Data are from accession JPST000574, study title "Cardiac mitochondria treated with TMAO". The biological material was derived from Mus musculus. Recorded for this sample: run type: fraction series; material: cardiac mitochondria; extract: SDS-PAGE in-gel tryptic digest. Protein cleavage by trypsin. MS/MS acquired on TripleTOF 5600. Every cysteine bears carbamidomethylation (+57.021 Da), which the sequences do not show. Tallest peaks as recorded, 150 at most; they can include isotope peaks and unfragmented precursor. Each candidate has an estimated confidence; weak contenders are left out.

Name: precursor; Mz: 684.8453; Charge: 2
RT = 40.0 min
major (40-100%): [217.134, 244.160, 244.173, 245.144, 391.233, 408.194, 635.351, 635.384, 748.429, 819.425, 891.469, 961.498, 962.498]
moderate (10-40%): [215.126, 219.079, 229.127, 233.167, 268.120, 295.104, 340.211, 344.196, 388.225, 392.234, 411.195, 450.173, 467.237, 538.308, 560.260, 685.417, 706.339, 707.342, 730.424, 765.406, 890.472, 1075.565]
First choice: M[+15.9949]FLAALESSLDR
ID confidence: 90%
Molecular formula: C59H97N15O20S
Calculated monoisotopic mass: 1367.6755 Da
Explained intensity: 20%
Protein match: Tripartite motif-containing protein 72 (Trim72, Q1XH17)
Location: 181-192
Species: Mus musculus
Measured neutral mass: 1367.676 Da
Stretches of unproven order: M1-F2, E7-R12
Identified fragments: b2 at 295.104 | b3-CH4SO at 344.196 | b3 at 408.194 | y5-NH3 at 560.260 | y6 at 706.339 | y7 at 819.425 | y8 at 890.472 | y9 at 961.498